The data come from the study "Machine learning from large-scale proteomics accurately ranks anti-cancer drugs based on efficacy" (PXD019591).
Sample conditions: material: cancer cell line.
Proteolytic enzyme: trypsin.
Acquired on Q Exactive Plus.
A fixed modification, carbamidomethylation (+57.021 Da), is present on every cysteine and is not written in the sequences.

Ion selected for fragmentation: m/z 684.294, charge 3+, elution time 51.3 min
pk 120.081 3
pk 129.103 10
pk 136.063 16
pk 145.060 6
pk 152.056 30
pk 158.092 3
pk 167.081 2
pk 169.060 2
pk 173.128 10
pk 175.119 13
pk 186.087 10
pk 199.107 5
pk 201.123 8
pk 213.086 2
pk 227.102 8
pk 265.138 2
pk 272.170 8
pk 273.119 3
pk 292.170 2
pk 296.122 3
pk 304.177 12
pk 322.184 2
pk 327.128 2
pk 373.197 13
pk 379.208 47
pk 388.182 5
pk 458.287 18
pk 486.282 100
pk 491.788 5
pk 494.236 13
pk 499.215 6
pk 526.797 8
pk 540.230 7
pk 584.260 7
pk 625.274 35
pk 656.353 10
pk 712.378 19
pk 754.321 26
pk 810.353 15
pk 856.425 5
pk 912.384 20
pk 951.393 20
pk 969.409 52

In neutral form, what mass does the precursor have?
The neutral mass is 2049.860 Da, from (m/z − 1.00728) × 3.

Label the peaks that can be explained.
175.119 = y1 | 322.184 = y2 | 379.208 = y3 | 494.236 = y4 | 625.274 = y5 | 754.321 = y6 | 912.384 = y8 | 969.409 = y9 | 304.177 = b2 | 584.260 = b4 | 810.353 = b6 | 158.092 = y1-NH3 | 951.393 = y9-H2O | 540.230 = y10-H2O++ | 373.197 = b3-H3PO4 | 486.282 = b4-H3PO4 | 292.170 = b5-H3PO4++ | 712.378 = b6-H3PO4 | 856.425 = b8-H3PO4 | 145.060 = internal SG | 186.087 = internal GQ | 199.107 = internal PE-CO | 227.102 = internal PE | 273.119 = internal SGQ | 499.215 = internal PESGQ | 120.081 = imm F

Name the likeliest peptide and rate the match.
RFS(+79.97)IPESGQGGTEMDGFR 0.99

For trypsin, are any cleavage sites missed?
The missed-cleavage count is 1, with no cut after R1.

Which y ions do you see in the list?
y1, y2, y3, y4, y5, y6, y8 and y9.

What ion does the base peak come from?
m/z 486.282 is identified as b4-H3PO4, representing the first 4 residues (RFSI), charge 1+ after loss of phosphoric acid.